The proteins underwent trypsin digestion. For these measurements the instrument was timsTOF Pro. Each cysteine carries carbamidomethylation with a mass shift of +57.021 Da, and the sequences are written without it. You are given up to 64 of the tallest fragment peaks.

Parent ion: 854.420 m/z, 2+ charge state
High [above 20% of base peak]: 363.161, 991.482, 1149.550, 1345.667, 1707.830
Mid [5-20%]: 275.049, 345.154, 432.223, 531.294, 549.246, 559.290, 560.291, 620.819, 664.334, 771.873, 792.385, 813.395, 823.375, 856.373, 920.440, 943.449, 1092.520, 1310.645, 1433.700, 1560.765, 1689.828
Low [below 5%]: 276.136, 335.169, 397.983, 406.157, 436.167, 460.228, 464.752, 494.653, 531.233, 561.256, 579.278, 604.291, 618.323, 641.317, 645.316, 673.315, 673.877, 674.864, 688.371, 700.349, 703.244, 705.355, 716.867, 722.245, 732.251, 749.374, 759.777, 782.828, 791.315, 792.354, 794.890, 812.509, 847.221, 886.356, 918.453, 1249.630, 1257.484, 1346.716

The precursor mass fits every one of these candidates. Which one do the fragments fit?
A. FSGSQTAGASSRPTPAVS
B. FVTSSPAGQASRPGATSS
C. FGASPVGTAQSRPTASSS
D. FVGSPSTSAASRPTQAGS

C
Totals of matched b and y ions: 1 for A, 1 for B, 14 for C and 1 for D.

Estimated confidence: secure, 99%
What each peak is: b3 = 276.136; a4 = 335.169; b4-H2O = 345.154; b4 = 363.161; a5 = 432.223; b5 = 460.228; y6-H2O = 531.233; a6 = 531.294; y6 = 549.246; b6 = 559.290; y14-H2O^2 = 664.334; y7 = 705.355; y15^2 = 716.867; b16-H2O^2 = 749.374; y17-H2O^2 = 771.873; y8 = 792.385; y9 = 920.440; y10 = 991.482; y11 = 1092.520; y12 = 1149.550; y14 = 1345.667; y17 = 1560.765; precursor = 1707.830